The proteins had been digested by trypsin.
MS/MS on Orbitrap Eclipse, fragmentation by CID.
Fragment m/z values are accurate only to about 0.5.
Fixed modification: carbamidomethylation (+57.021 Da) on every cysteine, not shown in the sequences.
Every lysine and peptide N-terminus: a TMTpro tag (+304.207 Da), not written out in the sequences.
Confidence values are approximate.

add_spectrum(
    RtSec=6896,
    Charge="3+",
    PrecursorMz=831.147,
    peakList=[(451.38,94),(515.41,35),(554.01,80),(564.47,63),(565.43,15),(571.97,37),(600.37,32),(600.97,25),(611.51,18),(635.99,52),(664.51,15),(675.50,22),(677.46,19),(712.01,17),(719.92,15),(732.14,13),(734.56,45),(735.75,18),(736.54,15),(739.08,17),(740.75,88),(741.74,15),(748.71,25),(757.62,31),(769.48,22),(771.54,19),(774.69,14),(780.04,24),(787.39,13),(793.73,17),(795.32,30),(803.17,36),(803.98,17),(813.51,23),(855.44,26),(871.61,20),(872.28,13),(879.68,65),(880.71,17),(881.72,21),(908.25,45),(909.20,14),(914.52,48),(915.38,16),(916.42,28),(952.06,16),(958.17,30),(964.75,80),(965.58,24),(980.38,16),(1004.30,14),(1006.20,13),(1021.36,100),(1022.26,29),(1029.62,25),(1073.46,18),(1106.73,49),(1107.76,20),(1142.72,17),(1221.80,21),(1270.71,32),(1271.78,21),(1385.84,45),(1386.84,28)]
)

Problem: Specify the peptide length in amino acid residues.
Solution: The peptide is 17 residues long.

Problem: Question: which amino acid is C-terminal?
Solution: Lysine, K.

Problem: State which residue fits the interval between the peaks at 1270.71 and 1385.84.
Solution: Gap of 115.13 observed, consistent with residue mass 115.03 for aspartate (D).

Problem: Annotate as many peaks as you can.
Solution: y1 451.38, y2 564.47, y3 677.46, y4 734.56, y5 881.72, y7 1106.73, y7 2+ 554.01, y8 1221.80, y8 2+ 611.51, y10 2+ 675.50, y11 2+ 732.14, b4 769.48, b5 916.42, b6 1029.62, b7 1142.72, b8 2+ 600.37, b9 1270.71, b9 2+ 635.99, b10 1385.84, b13 2+ 879.68, b14 2+ 908.25, b15 2+ 964.75, b16 2+ 1021.36, y2 isotope 565.43, y4 isotope 735.75, y7 isotope 1107.76, b9 isotope 1271.78, b10 isotope 1386.84

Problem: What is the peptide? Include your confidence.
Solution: GPFYFILGADPQFGLIK
ID confidence: confident
Other candidates: none close

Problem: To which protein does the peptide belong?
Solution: Serine/threonine-protein phosphatase CPPED1 (CPPED1, Q9BRF8), residues 31 to 47.

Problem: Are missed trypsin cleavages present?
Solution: Missed sites: 0.

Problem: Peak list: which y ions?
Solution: y1, y2, y3, y4, y5, y7, y8, y10 and y11.

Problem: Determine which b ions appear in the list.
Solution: b4, b5, b6, b7, b8, b9, b10, b13, b14, b15 and b16.